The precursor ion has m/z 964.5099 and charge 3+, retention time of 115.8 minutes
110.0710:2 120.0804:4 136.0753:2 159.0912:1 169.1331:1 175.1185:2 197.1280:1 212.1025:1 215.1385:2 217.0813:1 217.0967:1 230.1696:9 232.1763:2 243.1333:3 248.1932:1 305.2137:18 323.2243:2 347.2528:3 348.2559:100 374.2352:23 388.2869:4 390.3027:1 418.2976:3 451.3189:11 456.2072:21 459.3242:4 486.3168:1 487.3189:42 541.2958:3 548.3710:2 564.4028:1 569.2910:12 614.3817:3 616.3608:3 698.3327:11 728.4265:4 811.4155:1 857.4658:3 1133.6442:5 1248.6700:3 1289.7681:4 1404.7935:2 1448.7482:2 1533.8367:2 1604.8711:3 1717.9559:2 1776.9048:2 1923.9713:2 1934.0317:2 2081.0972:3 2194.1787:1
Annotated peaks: [(120.0804, "imm F"), (136.0753, "imm Y"), (305.2137, "cleaved tag"), (451.3189, "y1"), (456.2072, "b1"), (541.2958, "a2"), (569.2910, "b2"), (614.3817, "y2"), (698.3327, "b3"), (728.4265, "y3"), (811.4155, "b4"), (857.4658, "y4"), (1289.7681, "y5"), (1404.7935, "y6"), (1533.8367, "y7"), (1604.8711, "y8"), (1717.9559, "y9"), (1934.0317, "y11"), (2081.0972, "y12"), (2194.1787, "y13")]
Match: [TMTpro]-C[Trioxidation]LELFSELAEDK[TMTpro]ENYK[TMTpro]
Confidence: 90%
Alternative assignments: none close
Modifications: a TMTpro tag on the N-terminus, trioxidation on C1, a TMTpro tag on K12 and a TMTpro tag on K16
Formula: C109[13C]21H206N22[15N]6O42S
Calculated mass: 2890.5092 Da
Bond coverage: 14 of 15
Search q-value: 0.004
Protein match: Heat shock protein HSP 90-beta (Hsp90ab1, P11499)

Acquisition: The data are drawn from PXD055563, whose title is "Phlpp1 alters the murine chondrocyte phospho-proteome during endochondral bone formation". The sample comes from Mus musculus. Conditions of this sample: material: chondrocytes; extract: total protein (unenriched); fraction: 01. Protein cleavage by trypsin. Instrument of acquisition: Orbitrap Fusion Lumos.